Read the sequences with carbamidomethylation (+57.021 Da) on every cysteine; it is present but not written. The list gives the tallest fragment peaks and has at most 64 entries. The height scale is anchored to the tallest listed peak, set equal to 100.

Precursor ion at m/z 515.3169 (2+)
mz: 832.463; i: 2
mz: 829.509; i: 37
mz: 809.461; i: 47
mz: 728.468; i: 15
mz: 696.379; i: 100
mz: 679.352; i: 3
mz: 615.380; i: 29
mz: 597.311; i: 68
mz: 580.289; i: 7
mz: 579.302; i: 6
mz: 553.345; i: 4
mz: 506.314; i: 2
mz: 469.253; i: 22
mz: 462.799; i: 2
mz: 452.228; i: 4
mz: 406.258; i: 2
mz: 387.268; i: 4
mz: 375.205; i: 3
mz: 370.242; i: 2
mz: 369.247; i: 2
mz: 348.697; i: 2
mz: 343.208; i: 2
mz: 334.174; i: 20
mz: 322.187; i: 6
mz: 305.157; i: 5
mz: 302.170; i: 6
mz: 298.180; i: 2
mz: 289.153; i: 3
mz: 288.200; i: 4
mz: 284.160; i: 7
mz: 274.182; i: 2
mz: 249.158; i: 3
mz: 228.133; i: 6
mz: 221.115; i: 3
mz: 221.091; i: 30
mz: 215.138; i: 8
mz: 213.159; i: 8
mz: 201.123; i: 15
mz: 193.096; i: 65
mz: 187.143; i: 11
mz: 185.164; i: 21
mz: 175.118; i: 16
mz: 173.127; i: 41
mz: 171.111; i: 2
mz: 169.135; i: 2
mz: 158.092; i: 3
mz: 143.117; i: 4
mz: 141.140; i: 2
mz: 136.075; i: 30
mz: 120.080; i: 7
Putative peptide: SLTLVELVR
Match probability: 0.99
Runners-up: n/a
PTMs: none
Precursor mass error: -3.6 ppm
Bonds covered: 5 of 8
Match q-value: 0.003
Source protein: UDENN FNIP1/2-type domain-containing protein (fnip-2, H2L0I8)
Protein's organism: Caenorhabditis elegans
Labelled peaks: 158.09 -> y1-NH3 | 173.13 -> a2 | 175.12 -> y1 | 201.12 -> b2 | 284.16 -> b3-H2O | 302.17 -> b3 | 370.24 -> y3-NH3 | 387.27 -> y3 | 406.26 -> y7-H2O++ | 462.80 -> y8-H2O++ | 506.31 -> precursor-H2O++ | 615.38 -> y5 | 728.47 -> y6 | 829.51 -> y7

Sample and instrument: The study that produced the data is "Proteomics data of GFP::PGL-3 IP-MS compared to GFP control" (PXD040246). Organism of origin: Caenorhabditis elegans. Recorded for this sample: material: embryos; treatment: heat stress (26 °C); extract: GFP-Trap immunoprecipitation. Digestion was done with trypsin. Spectra from Orbitrap Exploris 480, fragmentation method HCD.